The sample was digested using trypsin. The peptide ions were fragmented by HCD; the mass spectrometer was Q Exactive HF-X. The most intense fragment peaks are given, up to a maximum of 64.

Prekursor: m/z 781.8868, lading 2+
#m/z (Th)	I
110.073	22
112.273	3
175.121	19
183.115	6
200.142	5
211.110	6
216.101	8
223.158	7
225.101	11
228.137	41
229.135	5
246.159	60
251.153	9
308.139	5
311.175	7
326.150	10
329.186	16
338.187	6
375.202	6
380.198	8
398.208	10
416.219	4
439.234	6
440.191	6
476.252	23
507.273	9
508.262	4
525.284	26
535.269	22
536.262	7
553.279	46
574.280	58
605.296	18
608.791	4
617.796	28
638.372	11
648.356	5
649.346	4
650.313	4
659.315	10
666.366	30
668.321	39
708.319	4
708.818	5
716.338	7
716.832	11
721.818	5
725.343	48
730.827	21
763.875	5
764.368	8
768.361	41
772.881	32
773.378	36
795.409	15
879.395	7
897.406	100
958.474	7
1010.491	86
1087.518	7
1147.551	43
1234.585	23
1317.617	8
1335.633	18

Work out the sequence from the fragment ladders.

At charge 2+, a precursor m/z of 781.8868 gives a neutral mass of 1561.759 Da.

y series, read from the C-terminus, starting from water plus a proton (19.018):
y1 175.121: +156.103 = R
y2 246.159: +71.038 = A
y3 375.202: +129.043 = E
y4 476.252: +101.050 = T
y5 605.296: +129.044 = E
y6 768.361: +163.065 = Y
y7 897.406: +129.045 = E
y8 1010.491: +113.085 = L/I
y9 1147.551: +137.060 = H
y10 1234.585: +87.034 = S
y11 1335.633: +101.048 = T
Final y -> MH+: 227.13 = a gap, perhaps A + R, or L/I + N, or Q + V

Start at 1.007 (a proton) and follow the b series from the N-terminus:
b2 228.137: +227.130 = a gap, perhaps A + R, or L/I + N, or Q + V
b3 329.186: +101.049 = T
b4 416.219: +87.033 = S
b5 553.279: +137.060 = H
b6 666.366: +113.087 = L/I
b7 795.409: +129.043 = E
b8 958.474: +163.065 = Y
b9 1087.518: +129.044 = E
b11 1317.617: +230.099 = a gap, perhaps E + T, or M + V
How far from the last b ion to MH+ minus water? 227.14 = a gap, perhaps A + R, or L/I + N, or Q + V

Sequence with mass gaps: {227.130}TSHLEYETEAR. L is written for L/I.

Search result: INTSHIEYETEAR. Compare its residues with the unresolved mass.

The gap of 227.130 is IN, calculated 227.127.
Total: 1561.737 Da calculated, 1561.759 Da from the precursor.

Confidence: confident
What each peak is:
110.073 imm H
175.121 y1
200.142 a2
211.110 b2-NH3
216.101 int(NT)
223.158 int(HI-CO)
225.101 int(SH)
228.137 b2
229.135 y2-NH3
246.159 y2
251.153 int(HI)
308.139 int(TSH-H2O)
311.175 b3-H2O
326.150 int(TSH)
329.186 b3
338.187 int(SHI)
375.202 y3
380.198 int(HIE)
398.208 b7++
416.219 b4
439.234 int(TSHI)
440.191 int(NTSH)
476.252 y4
525.284 a5
535.269 b5-H2O
553.279 b5
574.280 y9++
605.296 y5
608.791 y10-H2O++
617.796 y10++
638.372 a6
648.356 b6-H2O
659.315 y11-H2O++
666.366 b6
668.321 y11++
716.338 y12-H2O++
716.832 y12-NH3++
725.343 y12++
768.361 y6
772.881 precursor-H2O++
773.378 precursor-NH3++
795.409 b7
879.395 y7-H2O
897.406 y7
958.474 b8
1010.491 y8
1087.518 b9
1147.551 y9
1234.585 y10
1317.617 b11
1335.633 y11